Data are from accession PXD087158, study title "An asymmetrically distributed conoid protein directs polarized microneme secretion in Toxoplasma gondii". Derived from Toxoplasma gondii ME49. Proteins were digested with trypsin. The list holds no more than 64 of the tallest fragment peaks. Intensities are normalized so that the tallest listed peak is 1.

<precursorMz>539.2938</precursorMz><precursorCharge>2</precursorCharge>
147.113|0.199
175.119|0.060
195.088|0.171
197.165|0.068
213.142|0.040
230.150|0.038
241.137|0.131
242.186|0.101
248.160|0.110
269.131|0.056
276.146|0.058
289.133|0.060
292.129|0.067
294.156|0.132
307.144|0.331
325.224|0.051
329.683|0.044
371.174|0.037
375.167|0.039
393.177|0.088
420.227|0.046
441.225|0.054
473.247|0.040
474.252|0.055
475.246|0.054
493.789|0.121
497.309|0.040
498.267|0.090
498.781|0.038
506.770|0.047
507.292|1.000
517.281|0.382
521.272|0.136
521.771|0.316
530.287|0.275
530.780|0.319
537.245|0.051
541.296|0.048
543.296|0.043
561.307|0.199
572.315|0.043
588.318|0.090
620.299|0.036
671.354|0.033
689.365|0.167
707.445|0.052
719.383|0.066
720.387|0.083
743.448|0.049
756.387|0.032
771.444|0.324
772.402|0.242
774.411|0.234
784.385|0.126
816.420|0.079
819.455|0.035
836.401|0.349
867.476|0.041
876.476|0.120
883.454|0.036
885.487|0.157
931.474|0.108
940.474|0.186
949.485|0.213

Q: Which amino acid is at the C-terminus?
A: Lysine (K)

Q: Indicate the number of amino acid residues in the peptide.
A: It contains 9 residues.

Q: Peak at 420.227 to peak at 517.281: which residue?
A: The difference is 97.054, which corresponds to proline (P), residue mass 97.053.

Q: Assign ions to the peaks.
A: 147.113 = y1, 307.144 = y2, 420.227 = y3, 517.281 = y4, 588.318 = y5, 689.365 = y6, 836.401 = y7, 949.485 = y8, 475.246 = y8++, 242.186 = b2, 561.307 = b5, 329.683 = b6++, 771.444 = b7, 931.474 = b8, 289.133 = y2-H2O, 671.354 = y6-H2O, 772.402 = y7-CH4SO, 885.487 = y8-CH4SO, 325.224 = b3-CH4SO, 473.247 = b4-NH3, 497.309 = b5-CH4SO, 543.296 = b5-H2O, 707.445 = b7-CH4SO, 867.476 = b8-CH4SO, 743.448 = a7, 507.292 = p-CH4SO++, 530.287 = p-H2O++, 530.780 = p-NH3++, 371.174 = int PLC[Carbamidomethyl]

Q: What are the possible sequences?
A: KIM[Oxidation]TAPLC[Carbamidomethyl]K (confidence 99%)

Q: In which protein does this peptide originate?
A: Ribosomal protein RPL26 (RPL26, A0A125YI80), residues 28 to 36.